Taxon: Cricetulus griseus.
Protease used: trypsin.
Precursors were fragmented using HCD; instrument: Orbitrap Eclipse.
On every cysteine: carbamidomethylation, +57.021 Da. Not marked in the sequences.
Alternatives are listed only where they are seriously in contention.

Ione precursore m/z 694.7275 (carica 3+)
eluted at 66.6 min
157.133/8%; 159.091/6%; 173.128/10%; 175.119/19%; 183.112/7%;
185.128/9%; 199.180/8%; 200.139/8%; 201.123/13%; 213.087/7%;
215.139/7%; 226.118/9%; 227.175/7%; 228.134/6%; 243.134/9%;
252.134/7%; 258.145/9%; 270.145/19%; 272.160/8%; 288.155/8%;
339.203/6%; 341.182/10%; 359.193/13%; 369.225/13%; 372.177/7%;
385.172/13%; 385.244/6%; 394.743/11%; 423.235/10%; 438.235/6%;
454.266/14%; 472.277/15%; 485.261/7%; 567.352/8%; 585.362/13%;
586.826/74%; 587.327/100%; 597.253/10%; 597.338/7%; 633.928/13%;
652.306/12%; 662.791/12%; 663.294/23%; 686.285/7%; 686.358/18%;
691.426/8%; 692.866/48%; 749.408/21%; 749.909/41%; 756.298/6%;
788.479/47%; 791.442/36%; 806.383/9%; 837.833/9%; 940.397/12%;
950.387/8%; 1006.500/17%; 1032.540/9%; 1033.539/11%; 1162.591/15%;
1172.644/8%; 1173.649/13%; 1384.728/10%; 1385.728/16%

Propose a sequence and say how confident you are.
LSSLAIIPDPGTEPPPKPPR, probability 95%

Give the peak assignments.
173.128 [a2]; 175.119 [y1]; 183.112 [b2-H2O]; 201.123 [b2]; 270.145 [b3-H2O]; 272.160 [int SLA]; 288.155 [b3]; 359.193 [int SSLA]; 369.225 [y3]; 385.172 [int PGTE]; 385.244 [int SLAI]; 394.743 [y7^2]; 454.266 [b5-H2O]; 472.277 [b5]; 567.352 [b6-H2O]; 585.362 [b6]; 586.826 [y11^2]; 587.327 [y11^2+i]; 597.253 [int PDPGTE]; 691.426 [y6]; 692.866 [y13^2]; 749.408 [y14^2]; 788.479 [y7]; 1172.644 [y11]; 1384.728 [y13]; 1385.728 [y13+i]

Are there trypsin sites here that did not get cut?
No.

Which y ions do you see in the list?
y1, y3, y6, y7, y11, y13 and y14.

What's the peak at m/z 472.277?
For m/z 472.277, the assignment is b5: the first 5 residues (LSSLA), charge 1+.